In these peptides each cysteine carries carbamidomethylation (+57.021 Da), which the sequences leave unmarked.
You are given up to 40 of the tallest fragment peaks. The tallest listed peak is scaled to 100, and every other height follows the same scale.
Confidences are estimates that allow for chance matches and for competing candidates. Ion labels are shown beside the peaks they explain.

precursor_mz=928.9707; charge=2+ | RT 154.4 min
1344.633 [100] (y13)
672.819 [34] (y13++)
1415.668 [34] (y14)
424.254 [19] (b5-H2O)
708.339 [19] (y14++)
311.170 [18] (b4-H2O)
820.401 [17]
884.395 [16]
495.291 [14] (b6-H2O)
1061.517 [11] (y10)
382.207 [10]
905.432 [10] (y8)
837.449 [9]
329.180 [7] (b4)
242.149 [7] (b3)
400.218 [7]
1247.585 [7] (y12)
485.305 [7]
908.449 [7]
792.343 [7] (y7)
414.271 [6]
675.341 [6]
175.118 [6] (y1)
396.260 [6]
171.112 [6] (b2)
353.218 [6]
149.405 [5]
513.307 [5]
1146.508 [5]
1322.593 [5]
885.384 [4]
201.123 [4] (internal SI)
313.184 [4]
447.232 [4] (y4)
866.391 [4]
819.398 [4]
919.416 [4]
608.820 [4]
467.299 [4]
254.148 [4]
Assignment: GLASIAPGEGVLSEEGSQR (0.99)
Mods: none
Elemental formula: C77H129N23O30
Monoisotopic mass: 1855.9276 Da
Mass error: -0.4 ppm
Explained intensity: 68%
Cleavages seen: 11 of 18
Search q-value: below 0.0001
Neutral mass: 1855.927 Da
Order not shown by the fragments: G1-L2, G8-E9, G10-V11, S13-E15, G16-Q18

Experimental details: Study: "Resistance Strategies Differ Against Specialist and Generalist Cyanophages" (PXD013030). Experimental condition: organism: Synechococcus; treatment: cyanophage infection. Digest: trypsin. Mass spectrometer: Q Exactive. Fragmentation method: HCD.